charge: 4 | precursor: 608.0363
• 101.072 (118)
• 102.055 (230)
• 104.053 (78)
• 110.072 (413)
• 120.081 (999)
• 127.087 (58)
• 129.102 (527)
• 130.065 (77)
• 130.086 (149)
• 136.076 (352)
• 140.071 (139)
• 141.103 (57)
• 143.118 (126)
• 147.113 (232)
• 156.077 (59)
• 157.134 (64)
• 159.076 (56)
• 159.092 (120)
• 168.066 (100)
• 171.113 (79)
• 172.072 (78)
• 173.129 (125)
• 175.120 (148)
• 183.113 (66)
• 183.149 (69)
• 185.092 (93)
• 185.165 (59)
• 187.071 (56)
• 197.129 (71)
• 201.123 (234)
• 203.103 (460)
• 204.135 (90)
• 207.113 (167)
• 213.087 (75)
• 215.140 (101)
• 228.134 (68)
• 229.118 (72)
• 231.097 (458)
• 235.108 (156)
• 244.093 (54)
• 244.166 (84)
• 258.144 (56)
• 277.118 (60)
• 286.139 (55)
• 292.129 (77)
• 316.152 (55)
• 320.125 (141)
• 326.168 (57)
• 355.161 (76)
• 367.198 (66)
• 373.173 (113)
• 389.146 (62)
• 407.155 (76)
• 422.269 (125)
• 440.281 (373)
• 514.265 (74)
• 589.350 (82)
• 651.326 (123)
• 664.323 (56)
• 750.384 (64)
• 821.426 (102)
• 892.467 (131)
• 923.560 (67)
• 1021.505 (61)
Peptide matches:
* TEGNEQMKVENFEAAVHFYGK isolated at M+1 [strong]
Theoretical neutral mass: 2427.1165 Da
Matched intensity: 63%
From protein: Small glutamine-rich tetratricopeptide repeat-containing protein alpha (SGTA, O43765)
Residues whose order the peaks leave open: T1-E2, G3-F12, A15-V16
Ions assigned: imm(Q) (101.072); imm(E) (102.055); imm(M) (104.053); imm(H) (110.072); imm(F) (120.081); y1-H2O (129.102); y1-NH3 (130.086); imm(Y) (136.076); internal AV-CO (143.118); y1 (147.113); internal EG-CO (159.076); internal AV (171.113); internal GN (172.072); internal EG (187.071); internal VE-CO (201.123); a2 (203.103); y2 (204.135); b2-H2O (213.087); internal VE (229.118); b2 (231.097); internal NE (244.093); internal FE (277.118); y5(2+) (326.168); y3 (367.198); internal EQM (389.146); y4 (514.265); y5 (651.326); y7 (821.426); y8 (892.467); y9 (1021.505)

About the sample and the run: The sample originates from Homo sapiens. Sample conditions: material: liver tissue; method: LC-MS/MS, Q Exactive HF. Enzymatic digestion was performed using trypsin. Fragmentation was carried out by HCD.